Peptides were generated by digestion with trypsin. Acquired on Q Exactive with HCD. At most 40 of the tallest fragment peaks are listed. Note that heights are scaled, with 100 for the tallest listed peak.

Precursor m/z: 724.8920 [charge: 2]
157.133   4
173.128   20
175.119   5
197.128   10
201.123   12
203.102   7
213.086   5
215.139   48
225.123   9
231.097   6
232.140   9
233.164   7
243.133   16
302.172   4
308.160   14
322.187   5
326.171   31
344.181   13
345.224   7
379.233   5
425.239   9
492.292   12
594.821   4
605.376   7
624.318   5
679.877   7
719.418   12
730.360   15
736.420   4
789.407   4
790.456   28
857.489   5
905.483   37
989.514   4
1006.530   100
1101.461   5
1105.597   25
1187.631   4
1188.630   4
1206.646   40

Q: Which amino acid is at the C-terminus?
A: Arginine [R].

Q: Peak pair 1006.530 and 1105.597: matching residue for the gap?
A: Between the peaks lies a gap of 99.067, matching valine (V), for which the residue mass is 99.068.

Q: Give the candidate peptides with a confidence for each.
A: EITVTDANLFLGR (0.99)

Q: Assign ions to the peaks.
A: 175.119 y1, 232.140 y2, 345.224 y3, 492.292 y4, 605.376 y5, 719.418 y6, 790.456 y7, 905.483 y8, 1006.530 y9, 1105.597 y10, 1206.646 y11, 243.133 b2, 344.181 b3, 730.360 b7, 1188.630 y11-H2O, 594.821 y11-H2O++, 225.123 b2-H2O, 326.171 b3-H2O, 425.239 b4-H2O, 215.139 a2, 173.128 int(TV-CO), 201.123 int(TV), 302.172 int(TVT)

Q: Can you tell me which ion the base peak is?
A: m/z: 1006.530 | Ion: y9 | Description: the last 9 residues (TDANLFLGR), charge 1+

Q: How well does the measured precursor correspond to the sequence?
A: That is an error of +1.6 ppm, since the calculated m/z is 724.8908.

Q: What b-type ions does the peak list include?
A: b2, b3 and b7.